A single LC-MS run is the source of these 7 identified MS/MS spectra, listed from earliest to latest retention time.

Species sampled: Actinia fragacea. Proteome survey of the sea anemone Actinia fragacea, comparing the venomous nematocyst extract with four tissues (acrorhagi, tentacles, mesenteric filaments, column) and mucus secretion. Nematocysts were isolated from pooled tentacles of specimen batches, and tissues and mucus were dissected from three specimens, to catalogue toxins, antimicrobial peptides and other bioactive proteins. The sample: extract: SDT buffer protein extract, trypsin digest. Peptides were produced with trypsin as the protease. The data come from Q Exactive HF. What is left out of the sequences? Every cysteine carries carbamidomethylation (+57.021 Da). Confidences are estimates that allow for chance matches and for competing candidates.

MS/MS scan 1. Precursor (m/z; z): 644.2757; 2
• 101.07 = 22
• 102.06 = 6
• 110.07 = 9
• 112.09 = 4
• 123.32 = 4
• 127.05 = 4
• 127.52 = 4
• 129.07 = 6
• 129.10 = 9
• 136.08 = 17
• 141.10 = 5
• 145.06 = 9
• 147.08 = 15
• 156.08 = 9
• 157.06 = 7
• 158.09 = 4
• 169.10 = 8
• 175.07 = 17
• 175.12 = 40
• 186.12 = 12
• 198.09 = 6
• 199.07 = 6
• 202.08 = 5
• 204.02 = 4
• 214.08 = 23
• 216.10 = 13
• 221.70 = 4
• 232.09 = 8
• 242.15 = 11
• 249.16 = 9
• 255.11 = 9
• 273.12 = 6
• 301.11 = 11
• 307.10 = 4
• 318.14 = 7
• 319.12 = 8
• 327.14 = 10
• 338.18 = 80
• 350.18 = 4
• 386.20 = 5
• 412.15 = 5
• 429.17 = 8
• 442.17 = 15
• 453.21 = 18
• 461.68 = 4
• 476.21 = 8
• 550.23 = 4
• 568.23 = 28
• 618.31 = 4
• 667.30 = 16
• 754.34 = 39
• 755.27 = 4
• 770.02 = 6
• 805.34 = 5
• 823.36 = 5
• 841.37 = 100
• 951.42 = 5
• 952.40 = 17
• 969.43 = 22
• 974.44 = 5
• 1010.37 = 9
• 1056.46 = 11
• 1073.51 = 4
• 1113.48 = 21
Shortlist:
1. SSGSQSSVDDYR (confidence 0.99)
Order not shown by the fragments: none
Fragment matches:
• 101.07 = 22 "immonium Q"
• 102.06 = 6 "unassigned"
• 110.07 = 9 "unassigned"
• 112.09 = 4 "immonium R-NH3"
• 123.32 = 4 "unassigned"
• 127.05 = 4 "int SG-H2O"
• 127.52 = 4 "unassigned"
• 129.07 = 6 "unassigned"
• 129.10 = 9 "unassigned"
• 136.08 = 17 "immonium Y"
• 141.10 = 5 "unassigned"
• 145.06 = 9 "int SG"
• 147.08 = 15 "a2"
• 156.08 = 9 "unassigned"
• 157.06 = 7 "b2-H2O"
• 158.09 = 4 "y1-NH3"
• 169.10 = 8 "unassigned"
• 175.07 = 17 "b2"
• 175.12 = 40 "y1"
• 186.12 = 12 "unassigned"
• 198.09 = 6 "int SQ-H2O"
• 199.07 = 6 "unassigned"
• 202.08 = 5 "unassigned"
• 204.02 = 4 "unassigned"
• 214.08 = 23 "b3-H2O"
• 216.10 = 13 "int SQ"
• 221.70 = 4 "unassigned"
• 232.09 = 8 "b3"
• 242.15 = 11 "unassigned"
• 249.16 = 9 "unassigned"
• 255.11 = 9 "int GSQ-H2O"
• 273.12 = 6 "int GSQ"
• 301.11 = 11 "b4-H2O"
• 307.10 = 4 "unassigned"
• 318.14 = 7 "unassigned"
• 319.12 = 8 "b4"
• 327.14 = 10 "unassigned"
• 338.18 = 80 "y2"
• 350.18 = 4 "unassigned"
• 386.20 = 5 "unassigned"
• 412.15 = 5 "unassigned"
• 429.17 = 8 "b5-H2O"
• 442.17 = 15 "unassigned"
• 453.21 = 18 "y3"
• 461.68 = 4 "unassigned"
• 476.21 = 8 "y8-H2O++"
• 550.23 = 4 "y4-H2O"
• 568.23 = 28 "y4"
• 618.31 = 4 "unassigned"
• 667.30 = 16 "y5"
• 754.34 = 39 "y6"
• 755.27 = 4 "unassigned"
• 770.02 = 6 "unassigned"
• 805.34 = 5 "unassigned"
• 823.36 = 5 "y7-H2O"
• 841.37 = 100 "y7"
• 951.42 = 5 "y8-H2O"
• 952.40 = 17 "y8-NH3"
• 969.43 = 22 "y8"
• 974.44 = 5 "unassigned"
• 1010.37 = 9 "unassigned"
• 1056.46 = 11 "y9"
• 1073.51 = 4 "unassigned"
• 1113.48 = 21 "y10"

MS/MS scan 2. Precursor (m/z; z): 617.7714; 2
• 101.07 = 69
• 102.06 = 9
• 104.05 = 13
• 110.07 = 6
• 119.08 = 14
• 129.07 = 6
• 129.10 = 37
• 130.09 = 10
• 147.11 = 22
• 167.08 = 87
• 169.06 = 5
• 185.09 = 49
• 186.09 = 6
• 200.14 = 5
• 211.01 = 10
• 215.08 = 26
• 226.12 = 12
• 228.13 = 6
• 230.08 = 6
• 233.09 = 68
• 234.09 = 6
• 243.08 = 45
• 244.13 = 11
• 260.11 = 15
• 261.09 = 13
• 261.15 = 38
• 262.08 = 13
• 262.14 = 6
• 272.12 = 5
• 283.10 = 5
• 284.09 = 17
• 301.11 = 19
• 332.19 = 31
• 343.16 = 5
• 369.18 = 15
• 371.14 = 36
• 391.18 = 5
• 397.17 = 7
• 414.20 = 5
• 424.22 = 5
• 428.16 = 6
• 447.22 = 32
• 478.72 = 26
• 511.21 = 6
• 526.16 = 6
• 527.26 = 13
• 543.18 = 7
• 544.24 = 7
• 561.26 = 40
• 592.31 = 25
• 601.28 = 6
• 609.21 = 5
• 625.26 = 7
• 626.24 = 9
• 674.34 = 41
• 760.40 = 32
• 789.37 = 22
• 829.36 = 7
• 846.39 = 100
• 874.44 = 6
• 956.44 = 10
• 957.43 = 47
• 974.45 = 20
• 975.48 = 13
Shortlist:
1. EMQGDLNDANK (confidence 0.99)
Order not shown by the fragments: E1-M2
Fragment matches:
• 101.07 = 69 "immonium Q"
• 102.06 = 9 "a1"
• 104.05 = 13 "immonium M"
• 110.07 = 6 "unassigned"
• 119.08 = 14 "unassigned"
• 129.07 = 6 "unassigned"
• 129.10 = 37 "y1-H2O"
• 130.09 = 10 "y1-NH3"
• 147.11 = 22 "y1"
• 167.08 = 87 "unassigned"
• 169.06 = 5 "unassigned"
• 185.09 = 49 "unassigned"
• 186.09 = 6 "int QG"
• 200.14 = 5 "int LN-CO"
• 211.01 = 10 "unassigned"
• 215.08 = 26 "unassigned"
• 226.12 = 12 "unassigned"
• 228.13 = 6 "int LN"
• 230.08 = 6 "int ND"
• 233.09 = 68 "a2"
• 234.09 = 6 "unassigned"
• 243.08 = 45 "b2-H2O"
• 244.13 = 11 "y2-NH3"
• 260.11 = 15 "int MQ"
• 261.09 = 13 "b2"
• 261.15 = 38 "y2"
• 262.08 = 13 "unassigned"
• 262.14 = 6 "unassigned"
• 272.12 = 5 "unassigned"
• 283.10 = 5 "unassigned"
• 284.09 = 17 "unassigned"
• 301.11 = 19 "int QGD"
• 332.19 = 31 "y3"
• 343.16 = 5 "int DLN"
• 369.18 = 15 "unassigned"
• 371.14 = 36 "b3-H2O"
• 391.18 = 5 "unassigned"
• 397.17 = 7 "unassigned"
• 414.20 = 5 "int QGDL"
• 424.22 = 5 "unassigned"
• 428.16 = 6 "b4-H2O"
• 447.22 = 32 "y4"
• 478.72 = 26 "y9-H2O++"
• 511.21 = 6 "unassigned"
• 526.16 = 6 "unassigned"
• 527.26 = 13 "unassigned"
• 543.18 = 7 "b5-H2O"
• 544.24 = 7 "y5-NH3"
• 561.26 = 40 "y5"
• 592.31 = 25 "unassigned"
• 601.28 = 6 "unassigned"
• 609.21 = 5 "unassigned"
• 625.26 = 7 "unassigned"
• 626.24 = 9 "unassigned"
• 674.34 = 41 "y6"
• 760.40 = 32 "unassigned"
• 789.37 = 22 "y7"
• 829.36 = 7 "y8-NH3"
• 846.39 = 100 "y8"
• 874.44 = 6 "unassigned"
• 956.44 = 10 "y9-H2O"
• 957.43 = 47 "y9-NH3"
• 974.45 = 20 "y9"
• 975.48 = 13 "unassigned"

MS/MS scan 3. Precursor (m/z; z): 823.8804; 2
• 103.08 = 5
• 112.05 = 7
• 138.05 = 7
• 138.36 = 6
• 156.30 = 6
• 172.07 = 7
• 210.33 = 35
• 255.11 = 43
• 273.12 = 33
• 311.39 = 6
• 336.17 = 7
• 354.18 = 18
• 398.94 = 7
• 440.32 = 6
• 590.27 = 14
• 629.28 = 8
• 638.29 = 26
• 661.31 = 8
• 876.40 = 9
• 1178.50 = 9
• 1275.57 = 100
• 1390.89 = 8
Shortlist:
1. GNTVPSSQTNAPTCGR (confidence 0.90)
Order not shown by the fragments: G1-N2, P5-Q8, T9-N10, P12-R16
Fragment matches:
• 103.08 = 5 "unassigned"
• 112.05 = 7 "unassigned"
• 138.05 = 7 "unassigned"
• 138.36 = 6 "unassigned"
• 156.30 = 6 "unassigned"
• 172.07 = 7 "b2"
• 210.33 = 35 "unassigned"
• 255.11 = 43 "b3-H2O"
• 273.12 = 33 "b3"
• 311.39 = 6 "unassigned"
• 336.17 = 7 "unassigned"
• 354.18 = 18 "b4-H2O"
• 398.94 = 7 "unassigned"
• 440.32 = 6 "unassigned"
• 590.27 = 14 "y5"
• 629.28 = 8 "y12-H2O++"
• 638.29 = 26 "y12++"
• 661.31 = 8 "y6"
• 876.40 = 9 "y8"
• 1178.50 = 9 "unassigned"
• 1275.57 = 100 "y12"
• 1390.89 = 8 "unassigned"

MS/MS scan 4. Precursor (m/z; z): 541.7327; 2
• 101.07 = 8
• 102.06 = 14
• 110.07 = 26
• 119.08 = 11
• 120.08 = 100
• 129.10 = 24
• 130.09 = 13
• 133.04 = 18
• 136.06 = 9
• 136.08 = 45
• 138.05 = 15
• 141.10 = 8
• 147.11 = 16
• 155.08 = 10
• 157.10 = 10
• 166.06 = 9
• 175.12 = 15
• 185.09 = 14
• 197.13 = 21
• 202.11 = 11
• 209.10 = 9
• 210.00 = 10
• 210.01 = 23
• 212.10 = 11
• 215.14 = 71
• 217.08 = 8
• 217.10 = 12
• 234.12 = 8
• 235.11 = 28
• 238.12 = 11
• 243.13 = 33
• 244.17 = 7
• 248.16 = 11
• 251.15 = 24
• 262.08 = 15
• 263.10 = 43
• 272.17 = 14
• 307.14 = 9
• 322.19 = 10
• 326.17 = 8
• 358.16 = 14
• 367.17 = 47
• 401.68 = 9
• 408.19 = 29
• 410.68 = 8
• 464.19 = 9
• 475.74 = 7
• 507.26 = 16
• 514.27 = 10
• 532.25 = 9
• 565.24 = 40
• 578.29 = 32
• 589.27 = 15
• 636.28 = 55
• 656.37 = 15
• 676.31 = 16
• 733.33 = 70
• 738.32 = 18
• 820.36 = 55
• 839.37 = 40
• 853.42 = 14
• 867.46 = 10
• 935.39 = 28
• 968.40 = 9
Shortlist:
1. FDSPATCER (confidence 0.99)
Order not shown by the fragments: C7-E8
Fragment matches:
• 101.07 = 8 "unassigned"
• 102.06 = 14 "immonium E"
• 110.07 = 26 "unassigned"
• 119.08 = 11 "unassigned"
• 120.08 = 100 "immonium F"
• 129.10 = 24 "unassigned"
• 130.09 = 13 "unassigned"
• 133.04 = 18 "immonium C(cam)"
• 136.06 = 9 "unassigned"
• 136.08 = 45 "unassigned"
• 138.05 = 15 "unassigned"
• 141.10 = 8 "unassigned"
• 147.11 = 16 "unassigned"
• 155.08 = 10 "unassigned"
• 157.10 = 10 "unassigned"
• 166.06 = 9 "unassigned"
• 175.12 = 15 "y1"
• 185.09 = 14 "unassigned"
• 197.13 = 21 "unassigned"
• 202.11 = 11 "unassigned"
• 209.10 = 9 "unassigned"
• 210.00 = 10 "unassigned"
• 210.01 = 23 "unassigned"
• 212.10 = 11 "unassigned"
• 215.14 = 71 "unassigned"
• 217.08 = 8 "unassigned"
• 217.10 = 12 "unassigned"
• 234.12 = 8 "unassigned"
• 235.11 = 28 "a2"
• 238.12 = 11 "unassigned"
• 243.13 = 33 "unassigned"
• 244.17 = 7 "unassigned"
• 248.16 = 11 "unassigned"
• 251.15 = 24 "unassigned"
• 262.08 = 15 "unassigned"
• 263.10 = 43 "b2"
• 272.17 = 14 "unassigned"
• 307.14 = 9 "unassigned"
• 322.19 = 10 "unassigned"
• 326.17 = 8 "unassigned"
• 358.16 = 14 "y6-H2O++"
• 367.17 = 47 "y6++"
• 401.68 = 9 "y7-H2O++"
• 408.19 = 29 "unassigned"
• 410.68 = 8 "y7++"
• 464.19 = 9 "y3"
• 475.74 = 7 "unassigned"
• 507.26 = 16 "unassigned"
• 514.27 = 10 "unassigned"
• 532.25 = 9 "unassigned"
• 565.24 = 40 "y4"
• 578.29 = 32 "unassigned"
• 589.27 = 15 "unassigned"
• 636.28 = 55 "y5"
• 656.37 = 15 "unassigned"
• 676.31 = 16 "unassigned"
• 733.33 = 70 "y6"
• 738.32 = 18 "unassigned"
• 820.36 = 55 "y7"
• 839.37 = 40 "unassigned"
• 853.42 = 14 "unassigned"
• 867.46 = 10 "unassigned"
• 935.39 = 28 "y8"
• 968.40 = 9 "unassigned"

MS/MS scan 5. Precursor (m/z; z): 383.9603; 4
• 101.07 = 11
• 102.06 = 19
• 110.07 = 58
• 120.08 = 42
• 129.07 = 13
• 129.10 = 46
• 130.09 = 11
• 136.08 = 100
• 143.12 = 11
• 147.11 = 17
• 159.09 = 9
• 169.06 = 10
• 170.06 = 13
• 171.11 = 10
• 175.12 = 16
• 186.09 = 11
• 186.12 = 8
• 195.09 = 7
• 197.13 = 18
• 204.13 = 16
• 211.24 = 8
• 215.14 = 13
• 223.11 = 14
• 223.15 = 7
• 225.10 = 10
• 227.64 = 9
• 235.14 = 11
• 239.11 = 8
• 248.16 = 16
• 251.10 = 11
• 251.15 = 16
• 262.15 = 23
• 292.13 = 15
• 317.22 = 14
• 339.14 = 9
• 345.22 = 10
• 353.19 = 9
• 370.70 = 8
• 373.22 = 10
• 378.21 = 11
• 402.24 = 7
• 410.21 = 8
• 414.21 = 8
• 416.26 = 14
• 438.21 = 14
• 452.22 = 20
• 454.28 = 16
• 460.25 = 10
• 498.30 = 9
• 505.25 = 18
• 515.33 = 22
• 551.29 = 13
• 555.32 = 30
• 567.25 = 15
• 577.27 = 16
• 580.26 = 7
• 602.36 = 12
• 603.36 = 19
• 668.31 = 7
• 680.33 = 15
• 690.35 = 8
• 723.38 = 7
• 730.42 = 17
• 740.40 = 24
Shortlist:
1. ISHGGVEIGQGLHTK (confidence 0.99)
Order not shown by the fragments: I1-G5, G9-Q10, L12-H13
Fragment matches:
• 101.07 = 11 "immonium Q"
• 102.06 = 19 "immonium E"
• 110.07 = 58 "immonium H"
• 120.08 = 42 "unassigned"
• 129.07 = 13 "unassigned"
• 129.10 = 46 "y1-H2O"
• 130.09 = 11 "y1-NH3"
• 136.08 = 100 "unassigned"
• 143.12 = 11 "unassigned"
• 147.11 = 17 "y1"
• 159.09 = 9 "unassigned"
• 169.06 = 10 "unassigned"
• 170.06 = 13 "unassigned"
• 171.11 = 10 "unassigned"
• 175.12 = 16 "unassigned"
• 186.09 = 11 "unassigned"
• 186.12 = 8 "unassigned"
• 195.09 = 7 "unassigned"
• 197.13 = 18 "unassigned"
• 204.13 = 16 "unassigned"
• 211.24 = 8 "unassigned"
• 215.14 = 13 "unassigned"
• 223.11 = 14 "unassigned"
• 223.15 = 7 "unassigned"
• 225.10 = 10 "unassigned"
• 227.64 = 9 "unassigned"
• 235.14 = 11 "unassigned"
• 239.11 = 8 "unassigned"
• 248.16 = 16 "y2"
• 251.10 = 11 "unassigned"
• 251.15 = 16 "unassigned"
• 262.15 = 23 "unassigned"
• 292.13 = 15 "unassigned"
• 317.22 = 14 "unassigned"
• 339.14 = 9 "int SHGG"
• 345.22 = 10 "unassigned"
• 353.19 = 9 "unassigned"
• 370.70 = 8 "y7++"
• 373.22 = 10 "unassigned"
• 378.21 = 11 "unassigned"
• 402.24 = 7 "unassigned"
• 410.21 = 8 "unassigned"
• 414.21 = 8 "unassigned"
• 416.26 = 14 "unassigned"
• 438.21 = 14 "unassigned"
• 452.22 = 20 "b5"
• 454.28 = 16 "unassigned"
• 460.25 = 10 "unassigned"
• 498.30 = 9 "y4"
• 505.25 = 18 "unassigned"
• 515.33 = 22 "unassigned"
• 551.29 = 13 "b6"
• 555.32 = 30 "y5"
• 567.25 = 15 "unassigned"
• 577.27 = 16 "unassigned"
• 580.26 = 7 "unassigned"
• 602.36 = 12 "unassigned"
• 603.36 = 19 "unassigned"
• 668.31 = 7 "unassigned"
• 680.33 = 15 "b7"
• 690.35 = 8 "unassigned"
• 723.38 = 7 "y7-NH3"
• 730.42 = 17 "unassigned"
• 740.40 = 24 "y7"
Probable second peptide in the scan: SRFEGISPTR (3+, m/z 383.87): 175.12 y1, 373.22 y3, 460.25 y4, 577.27 b5, 690.35 b6

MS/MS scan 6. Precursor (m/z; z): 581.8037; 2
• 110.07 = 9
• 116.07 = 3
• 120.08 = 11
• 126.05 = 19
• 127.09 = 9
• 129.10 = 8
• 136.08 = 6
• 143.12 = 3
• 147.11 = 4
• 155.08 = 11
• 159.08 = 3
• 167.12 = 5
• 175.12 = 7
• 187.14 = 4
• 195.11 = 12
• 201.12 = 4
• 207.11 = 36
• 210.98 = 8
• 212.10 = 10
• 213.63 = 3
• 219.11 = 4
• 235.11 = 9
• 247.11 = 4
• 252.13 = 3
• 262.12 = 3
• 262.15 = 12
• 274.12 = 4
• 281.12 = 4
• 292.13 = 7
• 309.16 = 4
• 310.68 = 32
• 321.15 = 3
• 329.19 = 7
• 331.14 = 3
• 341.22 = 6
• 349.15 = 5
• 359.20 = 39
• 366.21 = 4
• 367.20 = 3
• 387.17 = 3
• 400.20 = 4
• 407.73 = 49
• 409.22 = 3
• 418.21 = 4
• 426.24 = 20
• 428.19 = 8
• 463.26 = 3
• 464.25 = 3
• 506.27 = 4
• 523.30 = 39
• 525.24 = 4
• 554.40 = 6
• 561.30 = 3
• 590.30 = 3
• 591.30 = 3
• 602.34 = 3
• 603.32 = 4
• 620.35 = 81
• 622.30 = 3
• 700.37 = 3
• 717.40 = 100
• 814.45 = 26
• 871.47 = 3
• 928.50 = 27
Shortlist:
1. SFGGPPPPPPGR (confidence 0.99)
Order not shown by the fragments: S1-F2, P10-G11
Fragment matches:
• 110.07 = 9 "unassigned"
• 116.07 = 3 "unassigned"
• 120.08 = 11 "immonium F"
• 126.05 = 19 "unassigned"
• 127.09 = 9 "int GP-CO"
• 129.10 = 8 "unassigned"
• 136.08 = 6 "unassigned"
• 143.12 = 3 "unassigned"
• 147.11 = 4 "unassigned"
• 155.08 = 11 "int GP"
• 159.08 = 3 "unassigned"
• 167.12 = 5 "int PP-CO"
• 175.12 = 7 "y1"
• 187.14 = 4 "unassigned"
• 195.11 = 12 "int PP"
• 201.12 = 4 "unassigned"
• 207.11 = 36 "a2"
• 210.98 = 8 "unassigned"
• 212.10 = 10 "int GGP"
• 213.63 = 3 "unassigned"
• 219.11 = 4 "unassigned"
• 235.11 = 9 "b2"
• 247.11 = 4 "unassigned"
• 252.13 = 3 "int GPP"
• 262.12 = 3 "int FGG"
• 262.15 = 12 "unassigned"
• 274.12 = 4 "b3-H2O"
• 281.12 = 4 "unassigned"
• 292.13 = 7 "b3"
• 309.16 = 4 "int GGPP"
• 310.68 = 32 "y6++"
• 321.15 = 3 "a4"
• 329.19 = 7 "y3"
• 331.14 = 3 "b4-H2O"
• 341.22 = 6 "unassigned"
• 349.15 = 5 "b4"
• 359.20 = 39 "y7++"
• 366.21 = 4 "unassigned"
• 367.20 = 3 "unassigned"
• 387.17 = 3 "unassigned"
• 400.20 = 4 "unassigned"
• 407.73 = 49 "y8++"
• 409.22 = 3 "y4-NH3"
• 418.21 = 4 "unassigned"
• 426.24 = 20 "y4"
• 428.19 = 8 "b5-H2O"
• 463.26 = 3 "unassigned"
• 464.25 = 3 "unassigned"
• 506.27 = 4 "y5-NH3"
• 523.30 = 39 "y5"
• 525.24 = 4 "b6-H2O"
• 554.40 = 6 "unassigned"
• 561.30 = 3 "unassigned"
• 590.30 = 3 "unassigned"
• 591.30 = 3 "unassigned"
• 602.34 = 3 "unassigned"
• 603.32 = 4 "y6-NH3"
• 620.35 = 81 "y6"
• 622.30 = 3 "b7-H2O"
• 700.37 = 3 "y7-NH3"
• 717.40 = 100 "y7"
• 814.45 = 26 "y8"
• 871.47 = 3 "y9"
• 928.50 = 27 "y10"

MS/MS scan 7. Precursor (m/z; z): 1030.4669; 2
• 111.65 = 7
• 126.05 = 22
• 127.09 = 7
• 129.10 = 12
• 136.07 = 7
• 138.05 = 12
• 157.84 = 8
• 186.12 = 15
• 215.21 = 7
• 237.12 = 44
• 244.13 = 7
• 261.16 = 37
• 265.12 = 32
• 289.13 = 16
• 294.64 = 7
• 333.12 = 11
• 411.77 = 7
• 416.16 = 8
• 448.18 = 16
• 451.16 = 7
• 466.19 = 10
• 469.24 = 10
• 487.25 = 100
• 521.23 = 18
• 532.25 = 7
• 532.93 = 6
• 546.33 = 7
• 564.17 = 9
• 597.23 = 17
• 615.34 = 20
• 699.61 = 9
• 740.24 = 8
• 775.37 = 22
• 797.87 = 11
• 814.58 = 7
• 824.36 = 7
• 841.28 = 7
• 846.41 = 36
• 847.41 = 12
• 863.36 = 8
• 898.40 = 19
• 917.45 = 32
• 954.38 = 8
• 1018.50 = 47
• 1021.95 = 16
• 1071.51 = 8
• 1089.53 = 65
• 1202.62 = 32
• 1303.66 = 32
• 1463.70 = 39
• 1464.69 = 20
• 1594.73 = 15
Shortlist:
1. TYGNMCTLTTAACKPENK (confidence 0.90)
Order not shown by the fragments: T1-Y2, G3-T9, P15-E16, N17-K18
Fragment matches:
• 111.65 = 7 "unassigned"
• 126.05 = 22 "unassigned"
• 127.09 = 7 "unassigned"
• 129.10 = 12 "y1-H2O"
• 136.07 = 7 "immonium Y"
• 138.05 = 12 "unassigned"
• 157.84 = 8 "unassigned"
• 186.12 = 15 "unassigned"
• 215.21 = 7 "unassigned"
• 237.12 = 44 "a2"
• 244.13 = 7 "y2-NH3"
• 261.16 = 37 "y2"
• 265.12 = 32 "b2"
• 289.13 = 16 "int CK"
• 294.64 = 7 "unassigned"
• 333.12 = 11 "unassigned"
• 411.77 = 7 "unassigned"
• 416.16 = 8 "unassigned"
• 448.18 = 16 "unassigned"
• 451.16 = 7 "unassigned"
• 466.19 = 10 "unassigned"
• 469.24 = 10 "y4-H2O"
• 487.25 = 100 "y4"
• 521.23 = 18 "unassigned"
• 532.25 = 7 "unassigned"
• 532.93 = 6 "unassigned"
• 546.33 = 7 "unassigned"
• 564.17 = 9 "unassigned"
• 597.23 = 17 "unassigned"
• 615.34 = 20 "y5"
• 699.61 = 9 "unassigned"
• 740.24 = 8 "unassigned"
• 775.37 = 22 "y6"
• 797.87 = 11 "unassigned"
• 814.58 = 7 "unassigned"
• 824.36 = 7 "unassigned"
• 841.28 = 7 "unassigned"
• 846.41 = 36 "y7"
• 847.41 = 12 "unassigned"
• 863.36 = 8 "unassigned"
• 898.40 = 19 "y16++"
• 917.45 = 32 "y8"
• 954.38 = 8 "unassigned"
• 1018.50 = 47 "y9"
• 1021.95 = 16 "p-NH3++"
• 1071.51 = 8 "unassigned"
• 1089.53 = 65 "unassigned"
• 1202.62 = 32 "unassigned"
• 1303.66 = 32 "unassigned"
• 1463.70 = 39 "unassigned"
• 1464.69 = 20 "unassigned"
• 1594.73 = 15 "unassigned"